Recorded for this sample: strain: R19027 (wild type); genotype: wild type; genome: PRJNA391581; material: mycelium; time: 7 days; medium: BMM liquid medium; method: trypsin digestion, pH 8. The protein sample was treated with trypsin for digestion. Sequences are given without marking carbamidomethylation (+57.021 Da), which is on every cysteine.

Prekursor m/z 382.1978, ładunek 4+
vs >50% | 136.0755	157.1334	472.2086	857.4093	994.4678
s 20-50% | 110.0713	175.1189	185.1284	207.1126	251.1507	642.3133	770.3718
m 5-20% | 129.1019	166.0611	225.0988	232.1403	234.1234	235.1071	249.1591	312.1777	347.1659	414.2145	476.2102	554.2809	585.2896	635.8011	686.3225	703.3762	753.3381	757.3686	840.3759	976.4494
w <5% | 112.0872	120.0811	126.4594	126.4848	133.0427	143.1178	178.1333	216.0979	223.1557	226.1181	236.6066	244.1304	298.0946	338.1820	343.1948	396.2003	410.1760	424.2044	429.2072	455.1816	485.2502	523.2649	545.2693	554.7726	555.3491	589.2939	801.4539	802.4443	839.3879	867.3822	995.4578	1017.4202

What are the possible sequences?
ALAYIHSQGICHR
Estimated probability: 99%

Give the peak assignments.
{"imm(H)": 110.0713, "imm(R-NH3)": 112.0872, "imm(C(cam))": 133.0427, "imm(Y)": 136.0755, "a2": 157.1334, "y1": 175.1189, "b2": 185.1284, "internal AY-CO": 207.1126, "internal SQ": 216.0979, "internal IH-CO": 223.1557, "internal HS": 225.0988, "internal AY": 235.1071, "y3^2": 236.6066, "internal IH": 251.1507, "internal CH": 298.0946, "y2": 312.1777, "internal IHS": 338.1820, "internal HSQG": 410.1760, "internal YIH": 414.2145, "y10^3": 424.2044, "y7^2": 429.2072, "y3-NH3": 455.1816, "y3": 472.2086, "internal AYIH": 485.2502, "y9-H2O^2": 545.2693, "y9^2": 554.2809, "y4": 585.2896, "y10^2": 635.8011, "y5": 642.3133, "y6-NH3": 753.3381, "y6": 770.3718, "y7-H2O": 839.3879, "y7-NH3": 840.3759, "y7": 857.4093, "y8-H2O": 976.4494, "y8": 994.4678}

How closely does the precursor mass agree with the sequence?
From the calculated m/z, 382.1978, an error of +0.1 ppm follows.